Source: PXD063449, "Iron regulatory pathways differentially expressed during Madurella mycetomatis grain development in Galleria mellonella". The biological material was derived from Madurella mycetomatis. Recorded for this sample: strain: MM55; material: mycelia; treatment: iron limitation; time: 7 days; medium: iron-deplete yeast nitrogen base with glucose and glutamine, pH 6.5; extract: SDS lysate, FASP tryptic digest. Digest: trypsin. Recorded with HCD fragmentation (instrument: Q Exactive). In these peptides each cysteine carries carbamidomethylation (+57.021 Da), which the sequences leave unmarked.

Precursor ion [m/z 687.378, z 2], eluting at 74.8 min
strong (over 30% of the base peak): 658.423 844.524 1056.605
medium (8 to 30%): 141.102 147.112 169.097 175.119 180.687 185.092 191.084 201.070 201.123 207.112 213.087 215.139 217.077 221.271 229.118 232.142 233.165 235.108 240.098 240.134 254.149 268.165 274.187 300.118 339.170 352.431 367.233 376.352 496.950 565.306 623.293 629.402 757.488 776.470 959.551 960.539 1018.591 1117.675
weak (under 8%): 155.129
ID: MSVPDSVSLLLGR (confidence 99%)
Mods: none; Calculated monoisotopic mass: 1372.7384 Da; Explained intensity: 40%; Taxon: Madurella mycetomatis; Termini: one end was not made by the enzyme
Interpreted peaks: y1 (175.12) | y2 (232.14) | y6 (658.42) | y7 (757.49) | y8 (844.52) | y9 (959.55) | y10 (1056.61) | b2-H2O (201.07) | a2 (191.08) | int PDS (300.12)